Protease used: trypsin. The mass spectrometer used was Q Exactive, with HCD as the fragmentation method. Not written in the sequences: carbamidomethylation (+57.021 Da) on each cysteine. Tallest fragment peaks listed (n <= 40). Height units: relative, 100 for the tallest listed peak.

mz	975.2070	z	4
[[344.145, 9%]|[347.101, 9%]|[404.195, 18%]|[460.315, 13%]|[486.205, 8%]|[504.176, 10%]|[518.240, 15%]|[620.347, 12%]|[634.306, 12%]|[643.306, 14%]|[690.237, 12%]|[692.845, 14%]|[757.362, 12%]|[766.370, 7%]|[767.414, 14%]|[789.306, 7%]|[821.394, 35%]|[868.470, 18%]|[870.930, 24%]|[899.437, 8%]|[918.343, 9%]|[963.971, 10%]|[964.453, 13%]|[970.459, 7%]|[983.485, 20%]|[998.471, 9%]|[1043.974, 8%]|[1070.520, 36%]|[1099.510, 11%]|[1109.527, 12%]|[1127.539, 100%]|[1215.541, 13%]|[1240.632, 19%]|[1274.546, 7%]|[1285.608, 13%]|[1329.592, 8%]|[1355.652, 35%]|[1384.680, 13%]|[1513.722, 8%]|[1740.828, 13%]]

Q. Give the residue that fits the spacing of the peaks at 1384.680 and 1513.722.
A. The peaks are 129.042 apart, matching glutamate (E) with residue mass 129.043.

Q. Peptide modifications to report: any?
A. None to report.

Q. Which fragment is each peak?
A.
460.32 y4
620.35 y5
767.41 y6
868.47 y7
983.49 y8
1070.52 y9
1127.54 y10
1240.63 y11
1355.65 y12
486.21 b4
970.46 b8
1099.51 b9
1285.61 b11
643.31 b11++
1384.68 b12
692.85 b12++
1513.72 b13
757.36 b13++
821.39 b14++
1740.83 b15
870.93 b15++
899.44 b16++
963.97 b17++
1043.97 b18++
1215.54 b21++
1329.59 b23++
1109.53 y10-H2O
634.31 b11-H2O++
344.15 internal-VED
347.10 internal-GEC
504.18 internal-CVED

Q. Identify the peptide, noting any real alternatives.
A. CPDIENKIESVVEQVGECVEDIDLGSDTFCSLIK
Match probability: 99%

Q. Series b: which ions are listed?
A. b4, b8, b9, b11, b12, b13, b14, b15, b16, b17, b18, b21 and b23.

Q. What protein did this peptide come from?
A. Uncharacterized protein (PSYICH_LOCUS2365, A0A9P0CK82), residues 62 to 95.

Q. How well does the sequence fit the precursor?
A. Taking 975.2074 as the calculated m/z, the error equals -0.4 ppm.

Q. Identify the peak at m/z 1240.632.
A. The m/z 1240.632 peak is y11, meaning the last 11 residues (LGSDTFCSLIK), charge 1+.